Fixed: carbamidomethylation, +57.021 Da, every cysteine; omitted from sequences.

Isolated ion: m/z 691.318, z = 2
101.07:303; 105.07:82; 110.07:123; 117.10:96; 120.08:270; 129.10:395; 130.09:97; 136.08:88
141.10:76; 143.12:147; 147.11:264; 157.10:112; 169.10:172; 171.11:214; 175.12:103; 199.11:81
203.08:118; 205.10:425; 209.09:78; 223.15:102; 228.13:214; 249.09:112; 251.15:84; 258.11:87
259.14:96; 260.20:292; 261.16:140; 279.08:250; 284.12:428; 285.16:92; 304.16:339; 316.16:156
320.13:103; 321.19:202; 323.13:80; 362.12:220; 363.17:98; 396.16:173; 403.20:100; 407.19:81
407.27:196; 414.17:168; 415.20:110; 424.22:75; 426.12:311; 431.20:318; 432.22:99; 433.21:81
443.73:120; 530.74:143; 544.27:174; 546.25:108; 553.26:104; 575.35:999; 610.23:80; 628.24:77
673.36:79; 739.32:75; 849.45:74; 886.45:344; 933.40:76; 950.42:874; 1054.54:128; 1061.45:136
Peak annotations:
147.11 y1
261.16 y2
424.22 y3
553.26 y4
739.32 y6
950.42 y8
205.10 b2
304.16 b3
129.10 y1-H2O
130.09 y1-NH3
407.19 y3-NH3
933.40 y8-NH3
1061.45 y9-NH3
530.74 y9-H2O 2+
415.20 b4-NH3
285.16 internal GVQ
101.07 Q immonium
120.08 F immonium
136.08 Y immonium
Possible sequences: {"FGVQPNADEYNK": "90%"}
Formula: C61H88N16O21
Theoretical neutral mass: 1380.6310 Da
Intensity explained: 35%
Measured neutral mass: 1380.621 Da
Order not shown by the fragments: F1-G2, P5-N6, A7-D8

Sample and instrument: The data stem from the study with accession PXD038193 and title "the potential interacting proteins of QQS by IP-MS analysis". Material from Arabidopsis thaliana was analysed. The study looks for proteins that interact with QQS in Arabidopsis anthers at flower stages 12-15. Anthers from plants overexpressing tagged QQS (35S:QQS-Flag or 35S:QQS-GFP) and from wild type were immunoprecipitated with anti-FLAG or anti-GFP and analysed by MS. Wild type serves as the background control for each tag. Experimental condition: material: anthers; time: flower stage 12-15; genotype: wild type; extract: anti-FLAG immunoprecipitation. Digest: trypsin. The fragmentation method was HCD, and the measurements were made on LTQ.